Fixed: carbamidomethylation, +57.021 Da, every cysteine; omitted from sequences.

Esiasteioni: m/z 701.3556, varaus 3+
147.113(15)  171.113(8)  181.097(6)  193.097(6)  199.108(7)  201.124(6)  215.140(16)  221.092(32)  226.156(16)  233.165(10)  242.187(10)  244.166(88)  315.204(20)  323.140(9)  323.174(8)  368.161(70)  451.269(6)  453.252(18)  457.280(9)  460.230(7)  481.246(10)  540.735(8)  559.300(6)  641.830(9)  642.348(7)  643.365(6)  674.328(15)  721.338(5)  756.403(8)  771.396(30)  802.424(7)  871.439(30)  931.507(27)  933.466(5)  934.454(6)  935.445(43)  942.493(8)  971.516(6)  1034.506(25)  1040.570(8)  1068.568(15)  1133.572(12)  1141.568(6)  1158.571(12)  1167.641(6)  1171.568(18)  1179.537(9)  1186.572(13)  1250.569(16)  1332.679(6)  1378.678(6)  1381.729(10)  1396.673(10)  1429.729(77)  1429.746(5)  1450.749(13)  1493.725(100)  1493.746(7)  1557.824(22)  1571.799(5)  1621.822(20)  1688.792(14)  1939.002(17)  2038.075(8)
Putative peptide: YGFIKPPQHVDVCM(ox)VAPK (99%)
Modified residues: oxidation on M14
Bonds covered: 15 of 17
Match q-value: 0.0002
From protein: Ketol-acid reductoisomerase (NADP(+)) (ilvC, A0ABY3YYL1)
Organism: Streptomyces rimosus
Precursor neutral mass: 2101.045 Da
Residues the ladder does not order: P7-Q8, C13-M14
Peak assignments: y1 = 147.113, internal VA = 171.113, a2 = 193.097, b2 = 221.092, y2-H2O = 226.156, internal IK = 242.187, y2 = 244.166, y3 = 315.204, internal PPQ = 323.174, b3 = 368.161, internal KPPQ = 451.269, a4 = 453.252, internal PPQH = 460.230, b4 = 481.246, internal PPQHV = 559.300, b11²⁺ = 641.830, internal PPQHVD = 674.328, y6 = 721.338, y8-CH4SO = 871.439, b8 = 931.507, y9 = 1034.506, a9 = 1040.570, b9 = 1068.568, b10 = 1167.641, y10 = 1171.568, y12-CH4SO = 1332.679, b12 = 1381.729, y12 = 1396.673, y13-CH4SO = 1429.729, y13 = 1493.725, y14-CH4SO = 1557.824, y14 = 1621.822, b14 = 1688.792, y17 = 1939.002

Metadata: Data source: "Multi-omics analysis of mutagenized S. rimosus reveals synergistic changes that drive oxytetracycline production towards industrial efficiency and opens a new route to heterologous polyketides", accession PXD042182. Material from Streptomyces rimosus subsp. rimosus was analysed. Recorded for this sample: material: cells. Digestion: trypsin. Instrument used: Q Exactive HF. Fragments with a clear isotope pattern were recalculated as singly charged ions.